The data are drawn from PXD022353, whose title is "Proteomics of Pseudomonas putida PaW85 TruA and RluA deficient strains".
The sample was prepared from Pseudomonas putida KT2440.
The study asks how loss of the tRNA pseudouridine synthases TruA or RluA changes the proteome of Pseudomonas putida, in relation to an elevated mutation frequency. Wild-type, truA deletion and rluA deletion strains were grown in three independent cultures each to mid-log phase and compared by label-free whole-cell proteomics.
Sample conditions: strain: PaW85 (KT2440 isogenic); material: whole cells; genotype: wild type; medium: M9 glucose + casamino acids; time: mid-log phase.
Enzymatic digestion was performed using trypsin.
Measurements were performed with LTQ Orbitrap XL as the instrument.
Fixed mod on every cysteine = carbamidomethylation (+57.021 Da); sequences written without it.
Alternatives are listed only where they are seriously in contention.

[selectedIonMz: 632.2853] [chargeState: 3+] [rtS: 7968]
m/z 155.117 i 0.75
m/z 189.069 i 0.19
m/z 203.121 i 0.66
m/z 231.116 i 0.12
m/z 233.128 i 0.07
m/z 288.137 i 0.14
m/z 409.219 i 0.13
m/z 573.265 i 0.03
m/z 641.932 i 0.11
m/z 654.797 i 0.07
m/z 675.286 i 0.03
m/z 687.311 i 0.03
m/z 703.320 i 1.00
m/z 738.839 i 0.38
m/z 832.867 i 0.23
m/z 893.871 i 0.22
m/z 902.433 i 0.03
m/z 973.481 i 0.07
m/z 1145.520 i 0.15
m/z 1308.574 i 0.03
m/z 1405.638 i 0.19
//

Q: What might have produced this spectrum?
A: VMGMAPYGDASKYDFSR
Certainty: 99%

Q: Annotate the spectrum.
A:
189.069	int(MG)
203.121	a2+
231.116	b2+
288.137	b3+
409.219	y3+
573.265	y10++
654.797	y11++
687.311	y5+
703.320	y12++
738.839	y13++
832.867	y15++
902.433	y7+
973.481	y8+
1145.520	y10+
1308.574	y11+
1405.638	y12+

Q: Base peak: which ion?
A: m/z 703.320 is y12++: the last 12 residues (PYGDASKYDFSR), charge 2+.

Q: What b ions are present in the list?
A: b2 and b3.

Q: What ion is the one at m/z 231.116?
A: m/z 231.116: b2+, the first 2 residues (VM), charge 1+.

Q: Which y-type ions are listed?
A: y3, y5, y7, y8, y10, y11, y12, y13 and y15.